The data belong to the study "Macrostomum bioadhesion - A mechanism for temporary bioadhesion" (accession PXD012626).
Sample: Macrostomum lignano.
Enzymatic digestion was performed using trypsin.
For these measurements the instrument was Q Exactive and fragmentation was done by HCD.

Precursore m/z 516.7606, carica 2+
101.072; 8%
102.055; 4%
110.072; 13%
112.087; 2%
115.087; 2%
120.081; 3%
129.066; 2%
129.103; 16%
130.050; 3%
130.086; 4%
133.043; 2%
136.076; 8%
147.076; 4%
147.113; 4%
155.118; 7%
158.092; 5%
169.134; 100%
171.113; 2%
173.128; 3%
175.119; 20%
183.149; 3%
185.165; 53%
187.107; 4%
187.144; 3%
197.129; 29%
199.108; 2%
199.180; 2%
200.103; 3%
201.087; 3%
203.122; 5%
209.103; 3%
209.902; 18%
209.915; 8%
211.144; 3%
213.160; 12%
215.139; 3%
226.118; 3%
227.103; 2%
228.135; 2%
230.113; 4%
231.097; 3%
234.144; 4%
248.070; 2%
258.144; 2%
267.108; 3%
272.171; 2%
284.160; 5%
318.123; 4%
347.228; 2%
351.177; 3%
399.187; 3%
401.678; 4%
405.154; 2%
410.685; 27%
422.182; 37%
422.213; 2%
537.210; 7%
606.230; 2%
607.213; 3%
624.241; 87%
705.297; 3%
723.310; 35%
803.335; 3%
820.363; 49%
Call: VLPVSDSC(+57.02)R [very high, 99%]
PTMs: carbamidomethylation on C8
Molecular formula: C42H73N13O15S
Monoisotopic mass: 1031.5070 Da
Share of listed intensity explained: 75%
Measured neutral mass: 1031.507 Da
Cleavage: one end was not made by the enzyme
Order not fixed by the main ion series: V1-L2, S7-C8
Assigned peaks: 112.087 (imm R-17); 133.043 (imm C(cam)); 158.092 (y1-17); 169.134 (PV-28 internal); 175.119 (y1); 183.149 (LP-28 internal); 185.165 (a2); 187.107 (VS internal); 197.129 (PV internal); 211.144 (LP internal); 213.160 (b2); 248.070 (SC(+57.02) internal); 284.160 (PVS internal); 318.123 (y2-17); 399.187 (PVSD internal); 401.678 (y7-18^2+); 405.154 (y3-17); 410.685 (y7^2+); 422.182 (y3); 537.210 (y4); 606.230 (y5-18); 607.213 (y5-17); 624.241 (y5); 705.297 (y6-18); 723.310 (y6); 803.335 (y7-17); 820.363 (y7)